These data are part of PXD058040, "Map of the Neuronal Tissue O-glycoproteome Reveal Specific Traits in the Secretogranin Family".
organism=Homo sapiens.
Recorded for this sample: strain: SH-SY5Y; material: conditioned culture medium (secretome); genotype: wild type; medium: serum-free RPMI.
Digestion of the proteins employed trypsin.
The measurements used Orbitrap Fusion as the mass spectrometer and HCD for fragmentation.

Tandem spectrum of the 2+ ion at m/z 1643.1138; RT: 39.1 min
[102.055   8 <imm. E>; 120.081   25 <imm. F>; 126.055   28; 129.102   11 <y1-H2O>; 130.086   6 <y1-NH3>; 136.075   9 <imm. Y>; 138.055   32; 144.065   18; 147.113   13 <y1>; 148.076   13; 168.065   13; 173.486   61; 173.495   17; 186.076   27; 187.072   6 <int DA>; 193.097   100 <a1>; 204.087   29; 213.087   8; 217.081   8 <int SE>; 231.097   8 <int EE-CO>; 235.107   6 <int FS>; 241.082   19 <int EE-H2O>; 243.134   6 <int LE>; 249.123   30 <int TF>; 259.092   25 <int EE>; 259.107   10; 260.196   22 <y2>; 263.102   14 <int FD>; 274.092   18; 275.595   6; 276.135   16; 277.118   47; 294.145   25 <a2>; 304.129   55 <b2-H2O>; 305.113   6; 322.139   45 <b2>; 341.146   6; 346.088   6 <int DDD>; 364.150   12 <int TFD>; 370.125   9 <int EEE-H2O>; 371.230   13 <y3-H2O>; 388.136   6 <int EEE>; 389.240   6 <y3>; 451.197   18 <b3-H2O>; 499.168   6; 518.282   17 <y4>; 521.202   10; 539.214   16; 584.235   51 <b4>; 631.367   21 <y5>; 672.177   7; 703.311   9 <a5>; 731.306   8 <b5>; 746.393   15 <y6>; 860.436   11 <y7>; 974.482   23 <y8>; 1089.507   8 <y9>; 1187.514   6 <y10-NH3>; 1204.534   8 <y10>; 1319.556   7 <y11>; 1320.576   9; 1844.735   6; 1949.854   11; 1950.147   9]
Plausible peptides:
#1 (+57.02)-YTFDFSEEEDDDADDDDDDNNDLEELK	moderate